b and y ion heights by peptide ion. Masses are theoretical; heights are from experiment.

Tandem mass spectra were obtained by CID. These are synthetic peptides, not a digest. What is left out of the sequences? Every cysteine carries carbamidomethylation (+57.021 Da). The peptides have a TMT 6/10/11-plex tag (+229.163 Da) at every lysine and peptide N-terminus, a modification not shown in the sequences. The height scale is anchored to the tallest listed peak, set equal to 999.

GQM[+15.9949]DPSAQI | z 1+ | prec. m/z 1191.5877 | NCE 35
- 415.250 48 "b2"
- 515.282 24 "y5"
- 562.286 36 "b3"
- 677.313 999 "b4"
- 861.397 59 "b6"
- 932.435 178 "b7"
- 1060.493 345 "b8"

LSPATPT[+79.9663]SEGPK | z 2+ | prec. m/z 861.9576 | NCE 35
- 343.254 200 "b1"
- 376.276 130 "y1"
- 430.286 500 "b2"
- 464.223 10 "y6²⁺"
- 473.328 230 "y2"
- 527.339 60 "b3"
- 530.350 679 "y3"
- 598.376 170 "b4"
- 647.318 70 "y10²⁺"
- 659.393 140 "y4"
- 690.834 30 "y11²⁺"
- 699.424 639 "b5"
- 746.425 999 "y5"
- 796.477 90 "b6"
- 927.439 290 "y6"
- 977.491 40 "b7"
- 1024.491 250 "y7"
- 1064.523 10 "b8"
- 1125.539 50 "y8"
- 1193.565 220 "b9"
- 1196.576 230 "y9"
- 1250.587 80 "b10"
- 1293.629 200 "y10"
- 1347.640 30 "b11"
- 1380.661 70 "y11"

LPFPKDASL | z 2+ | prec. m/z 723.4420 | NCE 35
- 343.254 410 "b1"
- 430.258 20 "y6²⁺"
- 440.307 10 "b2"
- 521.347 30 "b5²⁺"
- 552.319 60 "y8²⁺"
- 578.860 999 "b6²⁺"
- 587.375 80 "b3"
- 614.379 70 "b7²⁺"
- 657.895 140 "b8²⁺"
- 859.509 250 "y6"
- 1006.577 30 "y7"
- 1103.630 959 "y8"

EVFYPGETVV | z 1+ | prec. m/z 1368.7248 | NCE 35
- 458.281 130 "b2"
- 601.319 90 "y6"
- 605.350 430 "b3"
- 764.383 60 "y7"
- 768.413 999 "b4"
- 865.466 30 "b5"
- 922.487 50 "b6"
- 1051.530 360 "b7"
- 1152.578 270 "b8"
- 1251.646 420 "b9"

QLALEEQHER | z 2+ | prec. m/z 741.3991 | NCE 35
- 304.162 60 "y2"
- 358.229 919 "b1"
- 441.220 120 "y3"
- 470.728 50 "y7²⁺"
- 471.313 669 "b2"
- 506.246 30 "y8²⁺"
- 542.350 749 "b3"
- 562.788 20 "y9²⁺"
- 569.279 769 "y4"
- 589.822 330 "b8²⁺"
- 654.343 539 "b9²⁺"
- 655.434 599 "b4"
- 698.322 919 "y5"
- 784.477 949 "b5"
- 827.364 440 "y6"
- 913.519 889 "b6"
- 940.448 629 "y7"
- 1011.485 999 "y8"
- 1041.578 639 "b7"
- 1124.569 979 "y9"
- 1178.637 160 "b8"
- 1307.679 450 "b9"

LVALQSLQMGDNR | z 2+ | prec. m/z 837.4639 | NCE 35
- 289.162 500 "y2"
- 343.254 500 "b1"
- 404.189 100 "y3"
- 442.323 500 "b2"
- 513.360 500 "b3"
- 592.251 200 "y5"
- 626.444 599 "b4"
- 720.309 200 "y6"
- 754.502 699 "b5"
- 920.425 400 "y8"
- 954.619 300 "b7"
- 1048.484 300 "y9"
- 1082.677 200 "b8"
- 1161.568 300 "y10"
- 1213.718 100 "b9"
- 1232.605 500 "y11"
- 1331.674 500 "y12"
- 1385.766 999 "b11"
- 1499.809 200 "b12"

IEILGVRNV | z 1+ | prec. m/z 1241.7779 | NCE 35
- 388.230 20 "y3"
- 472.297 350 "b2"
- 487.299 10 "y4"
- 544.320 70 "y5"
- 585.381 400 "b3"
- 657.404 70 "y6"
- 698.465 539 "b4"
- 755.486 529 "b5"
- 770.488 999 "y7"
- 854.555 569 "b6"
- 899.531 70 "y8"
- 1010.656 639 "b7"
- 1124.699 480 "b8"

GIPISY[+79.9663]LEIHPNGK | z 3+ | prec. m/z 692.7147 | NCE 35
- 274.174 10 "y3²⁺"
- 287.192 50 "b1"
- 322.700 30 "y4²⁺"
- 376.276 270 "y1"
- 391.230 70 "y5²⁺"
- 400.276 120 "b2"
- 433.297 180 "y2"
- 447.772 130 "y6²⁺"
- 497.328 10 "b3"
- 512.293 10 "y7²⁺"
- 547.340 90 "y3"
- 568.835 60 "y8²⁺"
- 610.413 110 "b4"
- 644.393 999 "y4"
- 697.445 10 "b5"
- 716.876 290 "b10²⁺"
- 733.866 40 "y10²⁺"
- 765.402 30 "b11²⁺"
- 781.452 100 "y5"
- 790.408 50 "y11²⁺"
- 822.423 20 "b12²⁺"
- 838.934 260 "y12²⁺"
- 850.934 70 "b13²⁺"
- 894.536 40 "y6"
- 895.476 30 "y13²⁺"
- 940.474 90 "b6"
- 1023.578 20 "y7"
- 1053.558 30 "b7"
- 1136.662 10 "y8"
- 1182.601 190 "b8"
- 1295.685 160 "b9"
- 1432.744 10 "b10"

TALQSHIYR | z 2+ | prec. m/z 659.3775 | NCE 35
- 331.218 558 "b1"
- 338.182 139 "y2"
- 402.255 186 "b2"
- 434.248 627 "b6²⁺"
- 451.266 116 "y3"
- 458.754 70 "y7²⁺"
- 490.790 395 "b7²⁺"
- 494.272 697 "y8²⁺"
- 515.339 232 "b3"
- 572.322 372 "b8²⁺"
- 588.325 279 "y4"
- 643.398 465 "b4"
- 675.357 232 "y5"
- 730.430 279 "b5"
- 803.416 256 "y6"
- 867.489 256 "b6"
- 916.500 232 "y7"
- 980.573 116 "b7"
- 987.537 999 "y8"
- 1143.636 349 "b8"

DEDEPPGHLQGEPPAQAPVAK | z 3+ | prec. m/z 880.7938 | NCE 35
- 345.197 20 "b1"
- 376.276 40 "y1"
- 447.313 50 "y2"
- 474.240 10 "b2"
- 505.813 10 "y8²⁺"
- 546.381 30 "y3"
- 554.340 659 "y9²⁺"
- 589.267 230 "b3"
- 610.293 100 "b9²⁺"
- 618.861 20 "y10²⁺"
- 643.434 380 "y4"
- 674.323 260 "b10²⁺"
- 702.833 120 "b11²⁺"
- 714.471 170 "y5"
- 718.309 230 "b4"
- 767.943 999 "y13²⁺"
- 815.362 100 "b5"
- 836.473 50 "y14²⁺"
- 842.530 90 "y6"
- 864.983 30 "y15²⁺"
- 899.926 40 "b15²⁺"
- 913.567 60 "y7"
- 962.036 230 "y17²⁺"
- 963.955 170 "b16²⁺"
- 969.436 60 "b7"
- 999.474 220 "b17²⁺"
- 1010.620 90 "y8"
- 1026.557 50 "y18²⁺"
- 1097.534 20 "b19²⁺"
- 1106.495 80 "b8"
- 1107.672 589 "y9"
- 1133.053 10 "b20²⁺"
- 1148.592 20 "y20²⁺"
- 1219.579 50 "b9"
- 1236.715 20 "y10"
- 1293.736 60 "y11"
- 1347.638 10 "b10"
- 1404.659 20 "b11"
- 1421.795 10 "y12"
- 1533.702 230 "b12"
- 1534.879 180 "y13"

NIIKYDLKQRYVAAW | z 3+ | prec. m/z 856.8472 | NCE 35
- 344.213 60 "b1"
- 457.297 60 "b2"
- 464.323 30 "b4²⁺"
- 545.855 40 "b5²⁺"
- 570.381 50 "b3"
- 603.368 270 "b6²⁺"
- 625.864 20 "y8²⁺"
- 659.910 20 "b7²⁺"
- 682.406 589 "y9²⁺"
- 739.919 30 "y10²⁺"
- 765.404 529 "y6"
- 821.451 50 "y11²⁺"
- 838.539 70 "b8²⁺"
- 893.463 40 "y7"
- 902.569 70 "b9²⁺"
- 927.639 40 "b4"
- 980.619 30 "b10²⁺"
- 1000.080 50 "y12²⁺"
- 1056.622 60 "y13²⁺"
- 1062.151 40 "b11²⁺"
- 1090.703 60 "b5"
- 1111.685 50 "b12²⁺"
- 1113.164 90 "y14²⁺"
- 1147.204 90 "b13²⁺"
- 1182.722 160 "b14²⁺"
- 1205.729 999 "b6"
- 1250.721 20 "y8"
- 1363.805 140 "y9"
- 1478.832 10 "y10"
- 1641.895 10 "y11"

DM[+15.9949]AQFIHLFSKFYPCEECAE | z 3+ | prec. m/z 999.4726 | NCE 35
- 345.197 30 "b1"
- 379.128 10 "y3"
- 544.773 50 "b7²⁺"
- 601.315 60 "b8²⁺"
- 674.850 50 "b9²⁺"
- 691.328 40 "b4"
- 718.366 10 "b10²⁺"
- 781.347 10 "y10²⁺"
- 797.244 20 "y6"
- 824.863 20 "y11²⁺"
- 838.397 80 "b5"
- 894.297 460 "y7"
- 896.995 270 "b11²⁺"
- 898.397 100 "y12²⁺"
- 951.481 140 "b6"
- 954.939 20 "y13²⁺"
- 970.529 360 "b12²⁺"
- 1023.469 10 "y14²⁺"
- 1052.061 999 "b13²⁺"
- 1057.360 120 "y8"
- 1088.540 20 "b7"
- 1100.587 30 "b14²⁺"
- 1153.545 10 "y16²⁺"
- 1180.602 10 "b15²⁺"
- 1201.624 10 "b8"
- 1204.429 40 "y9"
- 1245.124 80 "b16²⁺"
- 1309.645 70 "b17²⁺"
- 1326.610 60 "y19²⁺"
- 1389.660 50 "b18²⁺"
- 1561.686 10 "y10"
- 1648.719 20 "y11"
- 1795.787 20 "y12"